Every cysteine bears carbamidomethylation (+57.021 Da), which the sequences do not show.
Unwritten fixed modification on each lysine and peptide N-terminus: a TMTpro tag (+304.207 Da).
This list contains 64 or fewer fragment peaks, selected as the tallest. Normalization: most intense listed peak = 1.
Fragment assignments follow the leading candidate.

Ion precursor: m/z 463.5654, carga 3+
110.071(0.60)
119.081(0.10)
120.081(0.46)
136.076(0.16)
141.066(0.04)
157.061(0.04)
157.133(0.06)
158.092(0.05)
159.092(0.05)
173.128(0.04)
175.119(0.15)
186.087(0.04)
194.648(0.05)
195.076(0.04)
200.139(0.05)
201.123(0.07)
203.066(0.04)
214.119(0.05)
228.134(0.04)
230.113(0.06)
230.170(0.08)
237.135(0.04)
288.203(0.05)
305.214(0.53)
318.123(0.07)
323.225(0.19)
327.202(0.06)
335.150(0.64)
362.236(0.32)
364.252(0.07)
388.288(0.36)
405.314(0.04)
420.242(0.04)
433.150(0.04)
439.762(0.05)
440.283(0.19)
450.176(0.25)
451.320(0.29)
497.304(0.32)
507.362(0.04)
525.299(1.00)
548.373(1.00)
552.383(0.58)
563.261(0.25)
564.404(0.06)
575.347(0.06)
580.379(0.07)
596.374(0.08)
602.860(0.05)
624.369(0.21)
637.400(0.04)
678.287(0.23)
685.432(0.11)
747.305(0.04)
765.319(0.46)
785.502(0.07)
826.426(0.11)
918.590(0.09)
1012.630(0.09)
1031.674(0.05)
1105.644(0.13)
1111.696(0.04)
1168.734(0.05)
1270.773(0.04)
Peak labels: 175.12 -> y1 +R | 335.15 -> y2 +C | 450.18 -> y3 +D | 563.26 -> y4 +I | 678.29 -> y5 +D | 765.32 -> y6 +S | 362.24 -> b1 +G | 525.30 -> b2 +Y | 624.37 -> b3 +V | 826.43 -> b5 +SD | 158.09 -> y1-NH3 | 318.12 -> y2-NH3 | 433.15 -> y3-NH3 | 747.31 -> y6-H2O | 497.30 -> a2 | 596.37 -> a3 | 203.07 -> internal-SD | 136.08 -> immonium Y | 305.21 -> cleaved tag
Peptide: GYVSDIDCR (almost certain)
PTMs: only the fixed ones | Elemental formula: C52[13C]7H94N14[15N]2O20S | Intensity explained: 46% | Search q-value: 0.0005 | Order taken from the database: none

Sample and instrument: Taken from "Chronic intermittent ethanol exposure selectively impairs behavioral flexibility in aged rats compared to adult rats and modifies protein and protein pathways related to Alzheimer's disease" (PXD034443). The sample under study is from Rattus norvegicus. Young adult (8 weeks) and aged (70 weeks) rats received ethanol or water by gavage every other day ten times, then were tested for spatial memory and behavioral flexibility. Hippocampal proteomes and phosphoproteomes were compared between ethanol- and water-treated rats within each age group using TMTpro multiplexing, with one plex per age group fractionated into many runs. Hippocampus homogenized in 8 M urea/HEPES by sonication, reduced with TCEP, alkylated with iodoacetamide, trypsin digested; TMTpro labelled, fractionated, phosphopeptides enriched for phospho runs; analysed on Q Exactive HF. The sample: material: hippocampus; time: young adult (8 weeks old at start); tmt mix: ethanol gavage and water gavage rats; fraction: 15. The peptides result from digestion with trypsin. Analysis was carried out on Q Exactive HF.